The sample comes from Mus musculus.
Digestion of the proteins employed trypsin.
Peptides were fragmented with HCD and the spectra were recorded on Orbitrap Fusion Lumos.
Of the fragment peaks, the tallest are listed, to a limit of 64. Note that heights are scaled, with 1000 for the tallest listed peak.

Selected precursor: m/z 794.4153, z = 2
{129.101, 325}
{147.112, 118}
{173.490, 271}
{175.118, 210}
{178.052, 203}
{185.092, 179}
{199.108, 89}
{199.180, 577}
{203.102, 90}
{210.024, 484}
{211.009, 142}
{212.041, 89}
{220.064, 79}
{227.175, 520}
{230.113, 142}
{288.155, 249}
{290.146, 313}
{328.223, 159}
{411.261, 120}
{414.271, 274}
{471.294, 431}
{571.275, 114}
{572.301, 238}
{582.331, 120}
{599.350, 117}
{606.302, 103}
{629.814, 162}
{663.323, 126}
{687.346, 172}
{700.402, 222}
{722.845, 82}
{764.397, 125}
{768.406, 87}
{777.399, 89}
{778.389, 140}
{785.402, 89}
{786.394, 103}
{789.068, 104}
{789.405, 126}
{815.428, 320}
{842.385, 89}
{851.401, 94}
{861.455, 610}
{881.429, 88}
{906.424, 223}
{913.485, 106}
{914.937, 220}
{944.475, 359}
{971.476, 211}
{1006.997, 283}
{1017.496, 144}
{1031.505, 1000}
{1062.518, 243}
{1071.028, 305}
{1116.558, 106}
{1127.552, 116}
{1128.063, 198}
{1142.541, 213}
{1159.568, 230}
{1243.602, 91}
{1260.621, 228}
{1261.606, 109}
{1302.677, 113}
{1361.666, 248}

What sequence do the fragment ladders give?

The precursor is at m/z 794.4153, its charge is 2+, and its neutral mass is 1586.816 Da.

y series read C-terminus first; origin at water plus a proton (19.018):
y1 147.112: +128.094 = K
y? 414.271: +267.159 = a stretch of undetermined residues
y? 471.294: +57.023 = G
y? 599.350: +128.056 = Q
y? 700.402: +101.052 = T
y? 815.428: +115.026 = D
y? 944.475: +129.047 = E
y? 1031.505: +87.030 = S
y? 1159.568: +128.063 = Q
y? 1260.621: +101.053 = T
y? 1361.666: +101.045 = T
Final y -> MH+: 226.16 = a gap consistent with L/I + L/I

b series, read from the N-terminus, starting from a proton (1.007):
b2 227.175: +226.168 = a gap consistent with L/I + L/I
b3 328.223: +101.048 = T

So far the sequence reads [226.168 Da]TTQSEDTQG[267.159 Da]K, with masses in place of the unread parts.

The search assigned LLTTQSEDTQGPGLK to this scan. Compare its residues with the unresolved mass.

LL weighs 226.168, for the gap of 226.168.
PGL weighs 267.158, for the gap of 267.159.
Calculated mass 1586.815 Da; observed 1586.816 Da.

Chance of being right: 0.99
Labelled peaks: 147.112 y1, 414.271 y4, 471.294 y5, 599.350 y6, 700.402 y7, 815.428 y8, 944.475 y9, 1031.505 y10, 1159.568 y11, 1260.621 y12, 1361.666 y13, 227.175 b2, 328.223 b3, 129.101 y1-18, 582.331 y6-17, 1142.541 y11-17, 571.275 y11-18^2+, 1243.602 y12-17, 411.261 b4-18, 971.476 b9-18, 199.180 a2, 785.402 p-18^2+, 185.092 int(TT-18), 203.102 int(TT), 230.113 int(TQ)